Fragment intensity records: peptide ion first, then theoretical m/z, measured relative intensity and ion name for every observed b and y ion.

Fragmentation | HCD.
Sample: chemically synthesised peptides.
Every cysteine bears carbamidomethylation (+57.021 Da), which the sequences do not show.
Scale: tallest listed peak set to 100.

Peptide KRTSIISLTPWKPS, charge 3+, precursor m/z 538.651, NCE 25
mz 106.05 abund 7 "y1"
mz 203.10 abund 26 "y2"
mz 307.67 abund 38 "y5++"
mz 331.20 abund 7 "y3"
mz 350.23 abund 13 "b6++"
mz 358.19 abund 16 "y6++"
mz 393.75 abund 12 "b7++"
mz 414.73 abund 2 "y7++"
mz 450.29 abund 22 "b8++"
mz 458.25 abund 2 "y8++"
mz 500.81 abund 64 "b9++"
mz 517.28 abund 4 "y4"
mz 549.34 abund 3 "b10++"
mz 586.37 abund 8 "b5"
mz 614.33 abund 100 "y5"
mz 642.38 abund 4 "b11++"
mz 699.45 abund 13 "b6"
mz 706.42 abund 14 "b12++"
mz 715.38 abund 26 "y6"
mz 786.48 abund 13 "b7"
mz 828.46 abund 4 "y7"
mz 899.57 abund 9 "b8"
mz 915.49 abund 13 "y8"
mz 1000.61 abund 11 "b9"

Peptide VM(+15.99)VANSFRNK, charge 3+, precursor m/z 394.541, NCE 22
mz 147.11 abund 2 "y1"
mz 247.11 abund 18 "b2"
mz 261.16 abund 1 "y2"
mz 282.67 abund 1 "y4++"
mz 326.18 abund 2 "y5++"
mz 346.18 abund 2 "b3"
mz 383.20 abund 7 "y6++"
mz 417.22 abund 1 "b4"
mz 418.72 abund 23 "y7++"
mz 461.23 abund 1 "b8++"
mz 468.26 abund 100 "y8++"
mz 518.26 abund 1 "b9++"
mz 531.26 abund 1 "b5"
mz 541.77 abund 72 "y9++"
mz 564.33 abund 2 "y4"
mz 618.29 abund 1 "b6"
mz 651.36 abund 3 "y5"
mz 765.40 abund 4 "y6"
mz 836.44 abund 4 "y7"
mz 935.51 abund 1 "y8"

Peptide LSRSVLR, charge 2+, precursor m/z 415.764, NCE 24
mz 175.12 abund 96 "y1"
mz 201.12 abund 10 "b2"
mz 272.17 abund 3 "b5++"
mz 288.20 abund 5 "y2"
mz 315.71 abund 11 "y5++"
mz 357.22 abund 12 "b3"
mz 359.22 abund 9 "y6++"
mz 387.27 abund 5 "y3"
mz 444.26 abund 3 "b4"
mz 474.30 abund 30 "y4"
mz 543.32 abund 23 "b5"
mz 656.41 abund 100 "b6"